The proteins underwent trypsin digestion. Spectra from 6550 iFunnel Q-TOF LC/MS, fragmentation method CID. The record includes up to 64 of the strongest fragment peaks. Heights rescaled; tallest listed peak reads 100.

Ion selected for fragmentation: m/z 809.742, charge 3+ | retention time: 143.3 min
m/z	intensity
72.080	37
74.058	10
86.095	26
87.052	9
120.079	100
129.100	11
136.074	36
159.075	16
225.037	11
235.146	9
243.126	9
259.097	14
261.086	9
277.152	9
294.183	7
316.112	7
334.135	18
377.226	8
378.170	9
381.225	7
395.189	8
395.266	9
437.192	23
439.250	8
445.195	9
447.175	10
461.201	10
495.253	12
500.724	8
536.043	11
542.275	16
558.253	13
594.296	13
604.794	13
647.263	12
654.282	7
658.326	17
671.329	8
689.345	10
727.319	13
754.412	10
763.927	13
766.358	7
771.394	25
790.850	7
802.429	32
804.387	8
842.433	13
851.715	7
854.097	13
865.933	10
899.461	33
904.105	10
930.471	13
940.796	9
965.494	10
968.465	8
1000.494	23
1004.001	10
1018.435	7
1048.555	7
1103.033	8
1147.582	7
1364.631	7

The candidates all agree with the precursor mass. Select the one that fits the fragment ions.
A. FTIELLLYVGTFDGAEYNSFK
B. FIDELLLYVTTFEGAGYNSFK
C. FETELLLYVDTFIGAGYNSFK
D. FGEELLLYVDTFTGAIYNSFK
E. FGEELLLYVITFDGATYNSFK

D. Matched b and y ions stand at 3 for A, 3 for B, 4 for C, 12 for D and 7 for E.

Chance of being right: 99%
Annotation:
* 120.079 = imm. F
* 72.080 = imm. V
* 136.074 = imm. Y
* 899.461 = y8
* 802.429 = b7
* 86.095 = imm. L/I
* 771.394 = y6
* 1000.494 = y9
* 334.135 = b3
* 658.326 = y5
* 159.075 = internal-TG
* 558.253 = b5-18
* 842.433 = y7
* 495.253 = y4
* 129.100 = y1-18
* 689.345 = b6
* 965.494 = b8
* 277.152 = y2-17
* 671.329 = b6-18
* 1103.033 = y19-18^2+
* 804.387 = y14-18^2+
* 316.112 = internal-GEE
* 1147.582 = y10
* 294.183 = y2